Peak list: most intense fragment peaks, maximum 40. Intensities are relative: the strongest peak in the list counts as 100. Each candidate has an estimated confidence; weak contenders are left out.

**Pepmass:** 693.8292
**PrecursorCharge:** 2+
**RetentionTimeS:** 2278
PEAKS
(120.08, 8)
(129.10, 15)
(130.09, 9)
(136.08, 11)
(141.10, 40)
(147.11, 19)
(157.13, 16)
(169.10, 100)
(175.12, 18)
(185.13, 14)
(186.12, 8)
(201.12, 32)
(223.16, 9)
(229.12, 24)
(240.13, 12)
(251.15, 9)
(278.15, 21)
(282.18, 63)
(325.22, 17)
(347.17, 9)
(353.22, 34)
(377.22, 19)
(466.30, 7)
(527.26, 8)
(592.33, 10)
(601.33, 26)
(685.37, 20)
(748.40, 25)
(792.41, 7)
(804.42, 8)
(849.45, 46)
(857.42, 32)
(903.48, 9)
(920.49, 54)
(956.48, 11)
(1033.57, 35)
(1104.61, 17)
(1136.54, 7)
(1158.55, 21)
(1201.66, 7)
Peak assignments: 175.12 -> y(1), 685.37 -> y(5), 857.42 -> y(7), 956.48 -> y(8), 1158.55 -> y(10), 229.12 -> b(2), 201.12 -> a(2), 120.08 -> imm. F, 136.08 -> imm. Y
Best candidate: VESDVGDSFYIR - more likely than not

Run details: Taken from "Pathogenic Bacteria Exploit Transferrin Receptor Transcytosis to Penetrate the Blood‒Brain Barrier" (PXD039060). Organism(s): Homo sapiens. The sample: strain: HBMEC (human brain microvascular endothelial cells). Protease used: trypsin. How were the spectra acquired? On Q Exactive HF, using HCD.